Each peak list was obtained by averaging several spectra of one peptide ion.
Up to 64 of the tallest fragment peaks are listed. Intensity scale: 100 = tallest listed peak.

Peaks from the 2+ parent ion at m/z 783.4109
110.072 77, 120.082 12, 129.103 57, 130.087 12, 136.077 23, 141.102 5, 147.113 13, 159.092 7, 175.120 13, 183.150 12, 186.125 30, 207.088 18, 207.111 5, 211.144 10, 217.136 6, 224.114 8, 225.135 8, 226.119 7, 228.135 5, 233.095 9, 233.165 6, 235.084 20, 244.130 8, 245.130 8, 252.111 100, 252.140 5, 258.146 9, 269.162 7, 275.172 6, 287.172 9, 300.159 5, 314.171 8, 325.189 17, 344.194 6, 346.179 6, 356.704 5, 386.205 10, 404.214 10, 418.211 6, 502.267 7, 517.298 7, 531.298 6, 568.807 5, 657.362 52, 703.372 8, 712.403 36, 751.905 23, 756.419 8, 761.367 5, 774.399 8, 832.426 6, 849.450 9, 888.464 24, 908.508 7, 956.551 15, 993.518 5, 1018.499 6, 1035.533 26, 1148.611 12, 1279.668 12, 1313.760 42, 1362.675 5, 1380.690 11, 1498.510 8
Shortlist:
#1 GKTMLFGQWLEQK, probability 0.99
PTMs: none
Calculated mass: 1564.8072 Da
Intensity explained: 34%
Bond coverage: 10 of 12
Protein match: Low molecular weight protein-tyrosine-phosphatase Etp (etp, P0ACZ2)
Residues: 103-115
Protein's organism: Escherichia coli
Fragment annotation: [(120.082, "Imm-F"), (129.103, "y1-H2O"), (130.087, "y1-NH3"), (147.113, "y1"), (159.092, "Imm-W"), (186.125, "b2"), (258.146, "y2-NH3"), (269.162, "b3-H2O"), (275.172, "y2"), (287.172, "b3"), (346.179, "TML internal"), (386.205, "y3-H2O"), (404.214, "y3"), (418.211, "b4"), (517.298, "y4"), (531.298, "b5"), (703.372, "y5"), (774.399, "precursor-H2O²⁺"), (888.464, "y7"), (1018.499, "y8-NH3"), (1035.533, "y8"), (1148.611, "y9"), (1279.668, "y10"), (1362.675, "y11-H2O"), (1380.690, "y11")]

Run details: Derived from Escherichia coli. Fragmentation = HCD.